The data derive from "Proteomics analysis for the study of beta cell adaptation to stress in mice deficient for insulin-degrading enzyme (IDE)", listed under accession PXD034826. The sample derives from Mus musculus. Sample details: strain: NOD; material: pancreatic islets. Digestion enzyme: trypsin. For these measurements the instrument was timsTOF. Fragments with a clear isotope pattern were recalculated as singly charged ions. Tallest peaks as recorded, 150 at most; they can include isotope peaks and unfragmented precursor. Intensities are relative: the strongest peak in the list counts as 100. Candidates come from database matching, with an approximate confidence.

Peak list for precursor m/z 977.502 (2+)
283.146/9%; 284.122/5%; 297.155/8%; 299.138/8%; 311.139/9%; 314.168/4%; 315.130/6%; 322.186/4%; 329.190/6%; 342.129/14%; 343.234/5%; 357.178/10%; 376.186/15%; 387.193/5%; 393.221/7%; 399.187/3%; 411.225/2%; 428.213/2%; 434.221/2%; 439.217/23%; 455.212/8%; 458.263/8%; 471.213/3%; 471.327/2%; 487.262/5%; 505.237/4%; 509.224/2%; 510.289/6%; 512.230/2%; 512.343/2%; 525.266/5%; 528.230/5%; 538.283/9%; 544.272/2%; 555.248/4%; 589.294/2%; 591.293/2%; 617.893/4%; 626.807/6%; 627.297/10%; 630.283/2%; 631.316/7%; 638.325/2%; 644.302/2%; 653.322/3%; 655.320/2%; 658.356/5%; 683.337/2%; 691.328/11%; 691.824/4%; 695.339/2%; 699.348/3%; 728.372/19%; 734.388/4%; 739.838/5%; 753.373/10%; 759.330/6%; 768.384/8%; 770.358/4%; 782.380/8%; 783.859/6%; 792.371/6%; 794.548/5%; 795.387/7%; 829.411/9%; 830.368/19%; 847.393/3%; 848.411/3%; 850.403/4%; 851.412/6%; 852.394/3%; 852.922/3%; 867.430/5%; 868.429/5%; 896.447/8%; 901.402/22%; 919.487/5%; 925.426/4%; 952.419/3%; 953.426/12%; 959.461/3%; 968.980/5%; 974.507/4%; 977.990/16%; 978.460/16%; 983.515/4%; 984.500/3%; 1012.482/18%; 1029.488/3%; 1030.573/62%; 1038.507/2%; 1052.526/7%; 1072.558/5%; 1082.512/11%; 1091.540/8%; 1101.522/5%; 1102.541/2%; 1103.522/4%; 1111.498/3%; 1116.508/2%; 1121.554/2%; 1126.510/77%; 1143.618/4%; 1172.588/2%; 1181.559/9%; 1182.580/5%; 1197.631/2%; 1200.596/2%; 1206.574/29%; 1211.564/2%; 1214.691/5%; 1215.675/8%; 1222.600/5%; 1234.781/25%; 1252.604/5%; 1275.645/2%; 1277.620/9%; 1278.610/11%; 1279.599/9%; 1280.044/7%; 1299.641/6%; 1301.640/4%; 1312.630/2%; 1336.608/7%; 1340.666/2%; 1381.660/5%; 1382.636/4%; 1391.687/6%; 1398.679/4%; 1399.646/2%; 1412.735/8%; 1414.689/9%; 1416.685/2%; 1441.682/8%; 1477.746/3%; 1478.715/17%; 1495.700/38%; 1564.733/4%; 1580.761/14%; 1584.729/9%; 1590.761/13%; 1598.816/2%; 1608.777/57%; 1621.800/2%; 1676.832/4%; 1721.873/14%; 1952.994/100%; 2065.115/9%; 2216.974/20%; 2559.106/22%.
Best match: WFHPNITGVEAENLLLT
How sure: 0.99
Alternatives: none found
Mods: none
Formula: C91H136N22O26
Calculated mass: 1952.9996 Da
Protein's organism: Mus musculus
Cleavage: one end was not made by the enzyme
What each peak is:
b3: 471.213
b10++: 591.293
b11++: 626.807
b12++: 691.328
b12++ M+1: 691.824
b13-NH3++: 739.838
b6: 795.387
b15-NH3++: 852.922
b7: 896.447
precursor-NH3++: 968.980
b9: 1052.526
b10: 1181.559
b11: 1252.604
b12: 1381.660
b13: 1495.700
b14-H2O: 1590.761
b14: 1608.777
b15: 1721.873